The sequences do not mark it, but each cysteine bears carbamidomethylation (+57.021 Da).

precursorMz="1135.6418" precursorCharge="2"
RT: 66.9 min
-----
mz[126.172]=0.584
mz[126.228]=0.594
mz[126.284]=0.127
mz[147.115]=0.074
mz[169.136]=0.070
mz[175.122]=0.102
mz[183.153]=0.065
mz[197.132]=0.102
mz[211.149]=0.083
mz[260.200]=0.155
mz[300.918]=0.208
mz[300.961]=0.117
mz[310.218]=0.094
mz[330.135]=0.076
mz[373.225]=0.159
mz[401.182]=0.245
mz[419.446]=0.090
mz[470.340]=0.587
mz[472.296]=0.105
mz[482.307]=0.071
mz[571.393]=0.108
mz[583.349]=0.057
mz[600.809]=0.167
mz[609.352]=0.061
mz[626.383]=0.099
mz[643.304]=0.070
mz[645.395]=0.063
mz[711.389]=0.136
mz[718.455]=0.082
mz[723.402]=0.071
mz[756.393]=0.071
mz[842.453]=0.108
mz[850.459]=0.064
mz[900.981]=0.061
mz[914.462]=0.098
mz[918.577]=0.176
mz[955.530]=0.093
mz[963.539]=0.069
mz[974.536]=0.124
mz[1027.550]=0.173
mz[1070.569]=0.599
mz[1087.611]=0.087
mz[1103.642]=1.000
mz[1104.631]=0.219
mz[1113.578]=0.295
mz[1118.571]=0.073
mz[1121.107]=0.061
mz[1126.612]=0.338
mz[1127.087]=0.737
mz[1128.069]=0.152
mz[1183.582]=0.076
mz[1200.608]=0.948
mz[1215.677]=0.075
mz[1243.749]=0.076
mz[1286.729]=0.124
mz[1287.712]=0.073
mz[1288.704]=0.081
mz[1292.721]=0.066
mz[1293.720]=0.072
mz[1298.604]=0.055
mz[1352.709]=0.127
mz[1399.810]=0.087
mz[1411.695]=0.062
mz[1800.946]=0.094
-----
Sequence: REDM(ox)PIGVLPIDSIFTPILK
Probability correct: 0.90
Could also be: none
Chemical formula: C104H172N24O30S; Theoretical neutral mass: 2269.2392 Da; Mass error: +13.1 ppm; Explained intensity: 28%; Backbone bonds with an ion: 9 of 19; From protein: DNA-directed RNA polymerase subunit alpha (rpoA, A0A1D2KUK9); Species: Brochothrix thermosphacta; Neutral mass: 2269.269 Da
Identified fragments:
-----
mz[126.172]=0.584 <unknown>
mz[126.228]=0.594 <unknown>
mz[126.284]=0.127 <unknown>
mz[147.115]=0.074 <y1>
mz[169.136]=0.070 <unknown>
mz[175.122]=0.102 <unknown>
mz[183.153]=0.065 <unknown>
mz[197.132]=0.102 <unknown>
mz[211.149]=0.083 <unknown>
mz[260.200]=0.155 <y2>
mz[300.918]=0.208 <unknown>
mz[300.961]=0.117 <unknown>
mz[310.218]=0.094 <unknown>
mz[330.135]=0.076 <unknown>
mz[373.225]=0.159 <unknown>
mz[401.182]=0.245 <b3>
mz[419.446]=0.090 <unknown>
mz[470.340]=0.587 <y4>
mz[472.296]=0.105 <unknown>
mz[482.307]=0.071 <unknown>
mz[571.393]=0.108 <y5>
mz[583.349]=0.057 <unknown>
mz[600.809]=0.167 <unknown>
mz[609.352]=0.061 <unknown>
mz[626.383]=0.099 <unknown>
mz[643.304]=0.070 <unknown>
mz[645.395]=0.063 <unknown>
mz[711.389]=0.136 <unknown>
mz[718.455]=0.082 <y6>
mz[723.402]=0.071 <unknown>
mz[756.393]=0.071 <unknown>
mz[842.453]=0.108 <unknown>
mz[850.459]=0.064 <b15^2+>
mz[900.981]=0.061 <b16^2+>
mz[914.462]=0.098 <b8>
mz[918.577]=0.176 <y8>
mz[955.530]=0.093 <unknown>
mz[963.539]=0.069 <b9-64>
mz[974.536]=0.124 <unknown>
mz[1027.550]=0.173 <unknown>
mz[1070.569]=0.599 <unknown>
mz[1087.611]=0.087 <unknown>
mz[1103.642]=1.000 <parent-64^2+>
mz[1104.631]=0.219 <unknown>
mz[1113.578]=0.295 <unknown>
mz[1118.571]=0.073 <unknown>
mz[1121.107]=0.061 <unknown>
mz[1126.612]=0.338 <unknown>
mz[1127.087]=0.737 <unknown>
mz[1128.069]=0.152 <unknown>
mz[1183.582]=0.076 <unknown>
mz[1200.608]=0.948 <unknown>
mz[1215.677]=0.075 <unknown>
mz[1243.749]=0.076 <y11>
mz[1286.729]=0.124 <unknown>
mz[1287.712]=0.073 <unknown>
mz[1288.704]=0.081 <b12-64>
mz[1292.721]=0.066 <unknown>
mz[1293.720]=0.072 <unknown>
mz[1298.604]=0.055 <unknown>
mz[1352.709]=0.127 <b12>
mz[1399.810]=0.087 <unknown>
mz[1411.695]=0.062 <unknown>
mz[1800.946]=0.094 <b16>
-----

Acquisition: Recorded for this sample: material: bacterial cells; medium: meat simulation medium; time: exponential growth phase. Digested with trypsin. Data were collected with HCD fragmentation on Q Exactive HF-X.